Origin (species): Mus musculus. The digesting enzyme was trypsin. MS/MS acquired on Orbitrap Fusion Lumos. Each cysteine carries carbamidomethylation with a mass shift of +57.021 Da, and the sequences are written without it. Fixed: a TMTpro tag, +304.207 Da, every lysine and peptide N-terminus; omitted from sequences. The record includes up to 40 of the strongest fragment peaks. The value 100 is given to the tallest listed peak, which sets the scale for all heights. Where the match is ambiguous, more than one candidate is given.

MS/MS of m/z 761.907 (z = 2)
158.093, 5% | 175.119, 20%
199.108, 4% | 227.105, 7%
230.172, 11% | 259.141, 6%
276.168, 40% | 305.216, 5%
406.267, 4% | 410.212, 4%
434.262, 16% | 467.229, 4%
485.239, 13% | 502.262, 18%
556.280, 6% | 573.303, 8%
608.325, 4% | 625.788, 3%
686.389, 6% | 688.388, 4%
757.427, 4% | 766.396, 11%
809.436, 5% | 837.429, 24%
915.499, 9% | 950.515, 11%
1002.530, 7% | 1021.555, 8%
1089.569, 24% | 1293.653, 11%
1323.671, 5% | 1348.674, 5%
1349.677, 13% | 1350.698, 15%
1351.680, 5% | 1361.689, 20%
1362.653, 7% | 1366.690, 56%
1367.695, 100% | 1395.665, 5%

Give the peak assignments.
175.119 (y1) | 276.168 (y2) | 502.262 (y4) | 573.303 (y5) | 686.389 (y6) | 757.427 (y7) | 915.499 (y9) | 1002.530 (y10) | 1089.569 (y11) | 434.262 (b1) | 608.325 (b3) | 766.396 (b5) | 837.429 (b6) | 950.515 (b7) | 1021.555 (b8) | 158.093 (y1-NH3) | 259.141 (y2-NH3) | 485.239 (y4-NH3) | 556.280 (y5-NH3) | 406.267 (a1) | 809.436 (a6) | 199.108 (int PE-CO) | 227.105 (int PE) | 305.216 (intact tag)

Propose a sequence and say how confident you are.
  ESSGTAIAPETR	0.99

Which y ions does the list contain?
y1, y2, y4, y5, y6, y7, y9, y10 and y11.